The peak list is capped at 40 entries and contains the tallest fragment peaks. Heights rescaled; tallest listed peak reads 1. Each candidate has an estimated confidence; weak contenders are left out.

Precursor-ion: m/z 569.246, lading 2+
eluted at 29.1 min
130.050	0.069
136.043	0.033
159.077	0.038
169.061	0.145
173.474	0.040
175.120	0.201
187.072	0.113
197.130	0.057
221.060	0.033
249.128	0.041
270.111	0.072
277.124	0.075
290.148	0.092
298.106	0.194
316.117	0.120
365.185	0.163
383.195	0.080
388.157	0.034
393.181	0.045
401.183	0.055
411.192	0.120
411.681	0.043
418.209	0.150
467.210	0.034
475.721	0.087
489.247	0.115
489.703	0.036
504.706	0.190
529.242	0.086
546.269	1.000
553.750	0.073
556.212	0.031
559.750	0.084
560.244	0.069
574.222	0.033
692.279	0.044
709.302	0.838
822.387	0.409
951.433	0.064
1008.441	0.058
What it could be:
1. EGELM[Dioxidation]GAQDR (fairly high, 90%)
PTMs: dioxidation on M5
Molecular formula: C43H72N14O20S
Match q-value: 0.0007
Measured neutral mass: 1136.477 Da
Residues whose order the peaks leave open: none
Peak identities: y1 at 175.120, y2 at 290.148, y3 at 418.209, y4 at 489.247, y5 at 546.269, y6 at 709.302, y7 at 822.387, y8 at 951.433, y9 at 1008.441, b2 at 187.072, b3 at 316.117, y3-NH3 at 401.183, y5-NH3 at 529.242, y6-NH3 at 692.279, y8-H2O++ at 467.210, b2-H2O at 169.061, b3-H2O at 298.106, b4-H2O at 411.192, b5-H2O at 574.222, a2 at 159.077, p-H2O++ at 560.244, int(M[Dioxidation]G) at 221.060, int(LM[Dioxidation]-CO) at 249.128, int(LM[Dioxidation]) at 277.124

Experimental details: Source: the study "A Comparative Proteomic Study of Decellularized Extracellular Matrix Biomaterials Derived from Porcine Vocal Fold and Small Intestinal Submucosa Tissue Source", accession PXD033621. The specimen is from Sus scrofa. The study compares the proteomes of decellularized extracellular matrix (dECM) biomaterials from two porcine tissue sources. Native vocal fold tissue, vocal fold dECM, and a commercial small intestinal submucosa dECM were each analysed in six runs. Sample conditions: material: small intestinal submucosa; treatment: decellularized (commercial). Proteins were proteolysed with trypsin. Run on Orbitrap Fusion.